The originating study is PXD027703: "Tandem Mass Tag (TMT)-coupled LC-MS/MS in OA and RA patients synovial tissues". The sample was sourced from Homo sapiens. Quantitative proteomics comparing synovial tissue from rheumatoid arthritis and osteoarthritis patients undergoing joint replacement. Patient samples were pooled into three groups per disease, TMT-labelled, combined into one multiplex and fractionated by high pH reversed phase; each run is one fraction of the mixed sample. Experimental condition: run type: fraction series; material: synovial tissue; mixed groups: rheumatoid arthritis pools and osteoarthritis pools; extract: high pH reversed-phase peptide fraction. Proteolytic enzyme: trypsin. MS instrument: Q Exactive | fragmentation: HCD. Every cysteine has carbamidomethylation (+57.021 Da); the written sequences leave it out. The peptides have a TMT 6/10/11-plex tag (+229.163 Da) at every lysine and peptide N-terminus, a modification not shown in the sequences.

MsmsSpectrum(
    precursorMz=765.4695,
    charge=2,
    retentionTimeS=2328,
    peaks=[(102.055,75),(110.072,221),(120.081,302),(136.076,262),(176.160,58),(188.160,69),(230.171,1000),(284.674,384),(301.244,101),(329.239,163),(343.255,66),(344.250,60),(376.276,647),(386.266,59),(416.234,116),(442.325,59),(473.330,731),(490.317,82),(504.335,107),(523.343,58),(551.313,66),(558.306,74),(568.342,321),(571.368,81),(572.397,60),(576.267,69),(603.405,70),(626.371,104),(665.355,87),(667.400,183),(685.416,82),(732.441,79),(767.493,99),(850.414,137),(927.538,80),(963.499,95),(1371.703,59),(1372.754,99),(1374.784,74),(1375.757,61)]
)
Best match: VLENIELNK (99%)
Calculated monoisotopic mass: 1528.9230 Da
Error: +0.9 ppm
Intensity explained: 41%
Source protein: Eukaryotic translation initiation factor 3 subunit L (EIF3L, Q9Y262)
Location: 293-301
Neutral mass: 1528.924 Da
Fragment matches:
- 376.276: y1
- 490.317: y2
- 603.405: y3
- 732.441: y4
- 329.239: b1
- 442.325: b2
- 571.368: b3
- 685.416: b4
- 927.538: b6
- 667.400: b4-18
- 301.244: a1
- 102.055: immonium E
- 230.171: whole tag